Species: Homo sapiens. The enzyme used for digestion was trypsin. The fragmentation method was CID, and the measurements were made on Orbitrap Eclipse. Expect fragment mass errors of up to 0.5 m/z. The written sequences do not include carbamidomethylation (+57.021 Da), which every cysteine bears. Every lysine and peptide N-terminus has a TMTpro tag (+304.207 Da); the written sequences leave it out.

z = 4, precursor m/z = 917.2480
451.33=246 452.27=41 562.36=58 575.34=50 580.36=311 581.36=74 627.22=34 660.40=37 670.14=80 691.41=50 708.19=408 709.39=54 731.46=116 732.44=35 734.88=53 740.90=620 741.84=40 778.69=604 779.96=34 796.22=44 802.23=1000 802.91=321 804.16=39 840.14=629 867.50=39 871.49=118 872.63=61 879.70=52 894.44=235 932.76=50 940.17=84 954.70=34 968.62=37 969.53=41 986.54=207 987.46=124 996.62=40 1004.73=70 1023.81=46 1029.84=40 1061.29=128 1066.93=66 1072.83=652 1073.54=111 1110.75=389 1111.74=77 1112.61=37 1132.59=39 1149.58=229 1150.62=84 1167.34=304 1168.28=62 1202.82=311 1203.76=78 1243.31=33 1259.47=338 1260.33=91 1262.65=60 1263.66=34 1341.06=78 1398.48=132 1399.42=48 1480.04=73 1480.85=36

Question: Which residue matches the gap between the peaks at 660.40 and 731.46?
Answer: The spacing of 71.06 matches alanine (A), whose residue mass is 71.04.

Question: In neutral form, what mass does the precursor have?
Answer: A neutral mass of 3664.963 Da follows from (m/z − 1.00728) × 4.

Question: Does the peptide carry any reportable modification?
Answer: Modifications to report: none.

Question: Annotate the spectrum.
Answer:
y1+: 451.33
y1+ 13C: 452.27
y2-H2O+: 562.36
y6++: 575.34
y2+: 580.36
y2+ 13C: 581.36
b3+: 660.40
y3-NH3+: 691.41
b4+: 731.46
b4+ 13C: 732.44
y13+++: 740.90
y4+: 871.49
y4+ 13C: 872.63
y12++: 894.44
b12++: 940.17
y5-NH3+: 969.53
y5+: 986.54
y5+ 13C: 987.46
b13++: 1004.73
b14++: 1061.29
b15++ or y13++: 1110.75
y6-NH3+: 1132.59
y6+: 1149.58
y6+ 13C: 1150.62
b16++: 1167.34
b17++: 1202.82
b18++: 1259.47
y7+: 1262.65
y7+ 13C: 1263.66
b20++: 1398.48

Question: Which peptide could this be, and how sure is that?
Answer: QQVAPTDDETGKELVLALYDYQEK, probability 99%

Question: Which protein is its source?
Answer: Spectrin alpha chain, non-erythrocytic 1 (SPTAN1, Q13813), residues 958 to 981.